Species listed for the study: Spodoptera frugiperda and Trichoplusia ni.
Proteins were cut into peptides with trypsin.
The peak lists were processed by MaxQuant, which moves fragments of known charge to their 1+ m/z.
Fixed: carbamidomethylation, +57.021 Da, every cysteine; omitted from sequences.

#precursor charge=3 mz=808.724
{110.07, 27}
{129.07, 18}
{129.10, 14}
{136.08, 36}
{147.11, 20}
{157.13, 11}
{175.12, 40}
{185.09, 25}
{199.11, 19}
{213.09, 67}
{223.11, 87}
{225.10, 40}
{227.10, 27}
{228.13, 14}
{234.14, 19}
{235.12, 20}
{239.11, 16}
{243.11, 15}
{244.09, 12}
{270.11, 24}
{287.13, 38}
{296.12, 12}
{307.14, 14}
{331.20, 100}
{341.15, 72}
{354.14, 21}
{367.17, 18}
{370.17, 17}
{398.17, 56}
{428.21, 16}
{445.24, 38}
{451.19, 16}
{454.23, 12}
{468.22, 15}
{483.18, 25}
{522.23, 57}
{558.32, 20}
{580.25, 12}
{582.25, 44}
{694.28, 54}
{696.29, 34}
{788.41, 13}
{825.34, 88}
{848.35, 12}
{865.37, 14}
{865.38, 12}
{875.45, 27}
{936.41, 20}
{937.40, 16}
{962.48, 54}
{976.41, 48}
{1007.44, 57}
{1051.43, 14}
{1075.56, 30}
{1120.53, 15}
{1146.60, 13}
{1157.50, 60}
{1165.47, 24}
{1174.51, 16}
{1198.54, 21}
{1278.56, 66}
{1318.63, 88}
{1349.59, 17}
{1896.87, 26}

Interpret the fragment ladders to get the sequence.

The precursor m/z of 808.724 at charge 3+ translates to a neutral mass of 2423.150 Da.

Here is the y series, read from the C-terminus and starting from water plus a proton (19.018):
y1 147.11: +128.09 = K
y2 234.14: +87.03 = S
y3 331.20: +97.06 = P
y4 445.24: +114.04 = N
y5 558.32: +113.08 = L/I
y7 788.41: +230.09 = tentatively E + T, or M + V, order unknown
y8 875.45: +87.04 = S
y9 962.48: +87.03 = S
y10 1075.56: +113.08 = L/I
y11 1146.60: +71.04 = A
From the last y ion to the intact peptide (MH+): 1277.56 = unidentified residues

b ladder, read from the N-terminal end, beginning with a proton (1.007):
b2 225.10: +224.09 = tentatively H + S, order unknown
b3 354.14: +129.04 = E
b4 483.18: +129.04 = E
b5 582.25: +99.07 = V
b6 696.29: +114.04 = N
b7 825.34: +129.05 = E
b9 1051.43: +226.09 = tentatively E + P, order unknown
b10 1165.47: +114.04 = N
b11 1278.56: +113.09 = L/I
b12 1349.59: +71.03 = A

Combined: [gap 224.09]EEVNE[gap 226.09]NLALSS[gap 230.09]LNPSK. These steps give only the mass of each gap. Each L may be isoleucine.

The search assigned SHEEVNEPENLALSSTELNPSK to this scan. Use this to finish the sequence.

224.09: SH, 224.091 by calculation
226.09: PE, 226.095 by calculation
230.09: TE, 230.090 by calculation
The whole peptide comes to 2423.145 Da, against 2423.150 measured.

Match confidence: near certain, 99%
Fragment annotation:
* 110.07 = immonium H
* 129.10 = y1-H2O
* 147.11 = y1
* 225.10 = b2
* 234.14 = y2
* 331.20 = y3
* 341.15 = int. NEP
* 354.14 = b3
* 428.21 = y4-NH3
* 445.24 = y4
* 454.23 = int. PENL
* 483.18 = b4
* 558.32 = y5
* 582.25 = b5
* 696.29 = b6
* 788.41 = y7
* 825.34 = b7
* 875.45 = y8
* 962.48 = y9
* 1051.43 = b9
* 1075.56 = y10
* 1146.60 = y11
* 1165.47 = b10
* 1278.56 = b11
* 1349.59 = b12